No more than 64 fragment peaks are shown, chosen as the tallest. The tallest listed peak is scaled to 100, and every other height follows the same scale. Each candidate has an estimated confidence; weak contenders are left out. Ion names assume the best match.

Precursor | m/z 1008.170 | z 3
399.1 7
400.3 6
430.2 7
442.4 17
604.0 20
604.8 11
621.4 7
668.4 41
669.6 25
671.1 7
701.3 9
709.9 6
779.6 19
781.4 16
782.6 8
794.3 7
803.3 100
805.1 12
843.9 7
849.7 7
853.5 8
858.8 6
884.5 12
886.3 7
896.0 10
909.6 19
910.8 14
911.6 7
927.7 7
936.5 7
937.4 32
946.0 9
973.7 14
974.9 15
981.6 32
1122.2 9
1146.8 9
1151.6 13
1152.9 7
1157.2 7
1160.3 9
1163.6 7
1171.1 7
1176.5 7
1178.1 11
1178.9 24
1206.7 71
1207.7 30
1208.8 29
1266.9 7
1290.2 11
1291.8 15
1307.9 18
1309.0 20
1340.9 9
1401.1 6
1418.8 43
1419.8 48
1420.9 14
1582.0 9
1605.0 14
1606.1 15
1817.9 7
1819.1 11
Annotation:
803.3,y15^2
1206.7,y11
1418.8,b14
668.4,y6
981.6,y9
1207.7,y11+i
604.0,y11^2
1307.9,y12
442.4,y4
781.4,y7
1606.1,y15+i
1605.0,y15
1151.6,b11
1178.1,b23^2
782.6,y7+i
936.5,y18^2
849.7,b17-H2O^2
927.7,y18-H2O^2
794.3,y15-H2O^2
709.9,b14^2
858.8,b17^2
Interpretation: SSASIGDM[Oxidation]EKEPGIPSLTPQAELPEPAVR, probability 90%
Formula: C129H212N34O47S | Theoretical neutral mass: 3021.4965 Da | Explained intensity: 48% | Bond coverage: 8 of 28 | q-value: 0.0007 | Species: Homo sapiens | Observed mass: 3021.488 Da

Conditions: Organism of origin: Homo sapiens. The proteins had been digested by trypsin. Recorded with CID fragmentation (instrument: LTQ Orbitrap Velos). The fragment scans are low resolution (about ±0.5 m/z).